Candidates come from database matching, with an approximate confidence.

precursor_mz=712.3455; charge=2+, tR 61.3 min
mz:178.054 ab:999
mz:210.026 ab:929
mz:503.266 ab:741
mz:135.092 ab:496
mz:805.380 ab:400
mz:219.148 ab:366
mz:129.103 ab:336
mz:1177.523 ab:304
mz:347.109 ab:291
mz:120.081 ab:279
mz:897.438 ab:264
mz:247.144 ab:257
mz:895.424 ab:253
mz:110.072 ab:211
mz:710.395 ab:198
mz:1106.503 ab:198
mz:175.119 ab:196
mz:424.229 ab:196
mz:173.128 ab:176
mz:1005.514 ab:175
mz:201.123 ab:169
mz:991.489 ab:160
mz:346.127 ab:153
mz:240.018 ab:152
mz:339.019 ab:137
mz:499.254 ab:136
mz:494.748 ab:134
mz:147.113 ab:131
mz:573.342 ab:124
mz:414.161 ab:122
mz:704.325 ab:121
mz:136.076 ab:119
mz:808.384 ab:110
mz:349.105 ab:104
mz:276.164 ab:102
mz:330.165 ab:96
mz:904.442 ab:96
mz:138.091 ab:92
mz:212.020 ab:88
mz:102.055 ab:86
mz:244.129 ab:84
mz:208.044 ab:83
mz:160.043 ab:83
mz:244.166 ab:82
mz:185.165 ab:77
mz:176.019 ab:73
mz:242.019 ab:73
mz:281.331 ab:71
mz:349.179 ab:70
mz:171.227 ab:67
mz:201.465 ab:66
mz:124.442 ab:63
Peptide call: VFADSVTGNQTER
Estimated confidence: 0.99
Next best: none found
Modified residues: none
Calculated monoisotopic mass: 1422.6739 Da
Intensity explained: 23%
Residues whose order the peaks leave open: V1-F2, G8-E12
Annotated peaks: 175.119 is y1, 704.325 is y6, 805.380 is y7, 904.442 is y8, 991.489 is y9, 1106.503 is y10, 1177.523 is y11, 247.144 is b2, 219.148 is a2, 102.055 is immonium E, 120.081 is immonium F

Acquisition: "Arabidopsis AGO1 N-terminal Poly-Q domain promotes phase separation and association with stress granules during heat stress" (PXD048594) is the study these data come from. Organism: Arabidopsis thaliana. The sample: material: seedlings, GFP immunoprecipitate. Protein digestion was performed with trypsin. The instrument in this experiment was Q Exactive Plus.